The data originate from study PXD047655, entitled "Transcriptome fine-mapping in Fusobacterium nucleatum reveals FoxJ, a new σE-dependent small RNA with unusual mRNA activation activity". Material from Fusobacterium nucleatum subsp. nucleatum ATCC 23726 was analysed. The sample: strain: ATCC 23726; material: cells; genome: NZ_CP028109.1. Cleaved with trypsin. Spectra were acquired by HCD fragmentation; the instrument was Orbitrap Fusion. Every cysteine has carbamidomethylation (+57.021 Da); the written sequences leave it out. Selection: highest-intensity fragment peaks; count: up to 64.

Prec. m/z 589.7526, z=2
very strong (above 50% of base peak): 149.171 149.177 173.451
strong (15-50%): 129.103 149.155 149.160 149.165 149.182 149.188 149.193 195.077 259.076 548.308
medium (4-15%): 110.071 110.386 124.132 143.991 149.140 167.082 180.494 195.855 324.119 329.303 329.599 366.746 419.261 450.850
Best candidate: (-17.03)-QM(+15.99)EGADEGSKK [90%]
Theoretical neutral mass: 1177.4921 Da
Organism: Fusobacterium nucleatum
Neutral mass: 1177.491 Da
Residues the ladder does not order: Q1-M2, E3-D6, G8-K11
Ion assignments:
- 129.103: y1-H2O
- 195.077: b2-CH4SO
- 259.076: b2
- 324.119: b3-CH4SO
- 419.261: y4
- 548.308: y5